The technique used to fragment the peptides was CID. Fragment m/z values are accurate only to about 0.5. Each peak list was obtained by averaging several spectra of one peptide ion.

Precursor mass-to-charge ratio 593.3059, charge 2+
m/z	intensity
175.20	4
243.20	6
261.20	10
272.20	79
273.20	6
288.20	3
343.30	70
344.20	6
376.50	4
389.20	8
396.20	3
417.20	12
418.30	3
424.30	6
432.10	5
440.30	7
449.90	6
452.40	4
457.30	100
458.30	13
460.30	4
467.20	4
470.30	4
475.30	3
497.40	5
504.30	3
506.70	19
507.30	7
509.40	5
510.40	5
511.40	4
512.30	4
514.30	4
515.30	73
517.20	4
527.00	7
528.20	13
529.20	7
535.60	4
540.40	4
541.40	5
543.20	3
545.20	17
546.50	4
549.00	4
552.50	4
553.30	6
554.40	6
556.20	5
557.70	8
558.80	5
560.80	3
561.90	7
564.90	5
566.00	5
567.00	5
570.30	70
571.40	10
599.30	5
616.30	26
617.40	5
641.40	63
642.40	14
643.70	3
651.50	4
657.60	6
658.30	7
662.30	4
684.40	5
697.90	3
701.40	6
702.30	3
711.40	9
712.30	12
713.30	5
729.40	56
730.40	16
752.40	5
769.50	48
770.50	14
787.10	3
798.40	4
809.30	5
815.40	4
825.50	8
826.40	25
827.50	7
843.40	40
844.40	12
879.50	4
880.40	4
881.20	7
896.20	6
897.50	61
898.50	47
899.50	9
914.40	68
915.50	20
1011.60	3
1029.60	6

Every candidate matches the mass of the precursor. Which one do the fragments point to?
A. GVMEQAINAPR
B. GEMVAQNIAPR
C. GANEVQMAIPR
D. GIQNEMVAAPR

GVMEQAINAPR, candidate A. Ion types: b and y; matched: 20 for A, 13 for B, 9 for C and 7 for D.

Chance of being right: 99%
Peak assignments: y1 = 175.20, y2 = 272.20, b3 = 288.20, y3 = 343.30, a4 = 389.20, b4 = 417.20, b4 13C = 418.30, y4 = 457.30, y4 13C = 458.30, y9^2 = 515.30, b5-17 = 528.20, b5 = 545.20, y5-17 = 553.30, y5 = 570.30, y5 13C = 571.40, b6-17 = 599.30, b6 = 616.30, b6 13C = 617.40, y6 = 641.40, y6 13C = 642.40, b7-18 = 711.40, b7-17 = 712.30, b7-17 13C = 713.30, b7 = 729.40, b7 13C = 730.40, y7-17 = 752.40, y7 = 769.50, y7 13C = 770.50, b8-18 = 825.50, b8-17 = 826.40, b8-17 13C = 827.50, b8 = 843.40, b8 13C = 844.40, y8 = 898.50, y8 13C = 899.50, b9 = 914.40, b9 13C = 915.50, y9 = 1029.60